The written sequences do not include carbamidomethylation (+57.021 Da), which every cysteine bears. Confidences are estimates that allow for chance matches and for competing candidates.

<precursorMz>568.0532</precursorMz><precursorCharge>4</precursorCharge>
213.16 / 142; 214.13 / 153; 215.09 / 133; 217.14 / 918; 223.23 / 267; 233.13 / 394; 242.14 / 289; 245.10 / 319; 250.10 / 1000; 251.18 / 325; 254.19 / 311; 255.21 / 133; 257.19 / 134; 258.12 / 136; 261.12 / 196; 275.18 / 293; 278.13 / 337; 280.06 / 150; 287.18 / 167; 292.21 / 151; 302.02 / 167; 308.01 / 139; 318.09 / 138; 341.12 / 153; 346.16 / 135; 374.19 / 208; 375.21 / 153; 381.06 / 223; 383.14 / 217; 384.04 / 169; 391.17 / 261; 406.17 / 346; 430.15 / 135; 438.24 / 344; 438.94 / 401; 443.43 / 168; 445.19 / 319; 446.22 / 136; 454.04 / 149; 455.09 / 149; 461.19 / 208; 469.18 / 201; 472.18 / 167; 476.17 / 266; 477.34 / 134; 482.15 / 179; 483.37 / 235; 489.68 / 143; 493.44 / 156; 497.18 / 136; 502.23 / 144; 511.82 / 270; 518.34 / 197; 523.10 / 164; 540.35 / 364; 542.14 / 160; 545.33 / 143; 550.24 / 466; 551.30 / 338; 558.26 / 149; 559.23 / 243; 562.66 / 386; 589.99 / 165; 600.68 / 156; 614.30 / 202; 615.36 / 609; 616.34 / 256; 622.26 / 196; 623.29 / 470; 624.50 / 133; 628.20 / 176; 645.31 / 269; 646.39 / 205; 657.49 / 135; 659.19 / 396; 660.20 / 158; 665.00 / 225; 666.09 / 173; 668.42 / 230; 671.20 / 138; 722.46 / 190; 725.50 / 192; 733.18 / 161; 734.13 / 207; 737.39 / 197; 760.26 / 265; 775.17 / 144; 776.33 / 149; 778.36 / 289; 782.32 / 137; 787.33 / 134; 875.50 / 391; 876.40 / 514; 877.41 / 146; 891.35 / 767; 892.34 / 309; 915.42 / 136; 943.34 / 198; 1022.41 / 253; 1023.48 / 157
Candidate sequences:
* NYQLTGKPFTDEPYGIAVKK - high, 99%
Chemical formula: C105H161N25O31 | Error: +2.1 ppm | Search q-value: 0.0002 | Neutral mass: 2268.184 Da | Residues whose order the peaks leave open: N1-Y2, T5-E12, G15-I16, A17-V18
Fragment ions: 275.18 is y2, 445.19 is y4, 615.36 is y6, 778.36 is y7, 875.50 is y8, 438.24 is y8(2+), 876.40 is y16(2+), 278.13 is b2, 406.17 is b3, 257.19 is y2-H2O, 258.12 is y2-NH3, 540.35 is y5-H2O, 502.23 is b4-NH3, 787.33 is b7-H2O, 250.10 is a2, 616.34 is y6 13C

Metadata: Derived from Bacillus subtilis subsp. subtilis NCIB 3610 = ATCC 6051 = DSM 10. The proteins were cleaved with trypsin. Fragment ions were generated by HCD. MS2 resolution: low (0.5 m/z tolerance).